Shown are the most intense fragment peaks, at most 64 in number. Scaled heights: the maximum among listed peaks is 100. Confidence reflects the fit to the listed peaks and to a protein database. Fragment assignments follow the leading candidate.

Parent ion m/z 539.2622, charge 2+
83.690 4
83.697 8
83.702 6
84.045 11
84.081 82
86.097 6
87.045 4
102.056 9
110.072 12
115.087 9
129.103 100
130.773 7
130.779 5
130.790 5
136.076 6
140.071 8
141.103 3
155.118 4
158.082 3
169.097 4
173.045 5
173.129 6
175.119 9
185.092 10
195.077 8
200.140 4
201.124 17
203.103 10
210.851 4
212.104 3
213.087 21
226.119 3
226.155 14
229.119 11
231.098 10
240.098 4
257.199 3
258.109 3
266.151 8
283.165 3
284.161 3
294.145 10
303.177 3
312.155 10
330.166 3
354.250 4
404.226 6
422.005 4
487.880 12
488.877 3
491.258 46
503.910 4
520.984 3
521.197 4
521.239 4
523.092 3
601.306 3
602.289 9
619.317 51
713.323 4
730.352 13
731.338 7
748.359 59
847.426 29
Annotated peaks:
ion	m/z
y1	175.119
y2	303.177
y3	404.226
y4	491.258
y5	619.317
y6	748.359
y7	847.426
b2	231.098
b3	330.166
y5-H2O	601.306
y5-NH3	602.289
y6-H2O	730.352
y6-NH3	731.338
b2-H2O	213.087
b3-H2O	312.155
a1	102.056
a2	203.103
Imm-E-H2O	84.045
Suggested sequence: ETVEQSTQR (very high, 99%)
Theoretical neutral mass: 1076.5098 Da
Error: +0.0 ppm
Matched intensity: 41%
Bonds covered: 7 of 8
Protein match: KN motif and ankyrin repeat domain-containing protein 1 (KANK1, Q14678)
Residues: 355-363
Species: Homo sapiens
Neutral mass: 1076.510 Da

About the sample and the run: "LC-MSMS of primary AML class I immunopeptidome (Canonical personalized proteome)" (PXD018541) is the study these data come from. The sample comes from Homo sapiens. Experimental condition: material: leukemic blasts; clinical group: acute myeloid leukemia; extract: MHC class I peptides. No protease digestion was performed before the peptides were measured. Instrument | Q Exactive HF.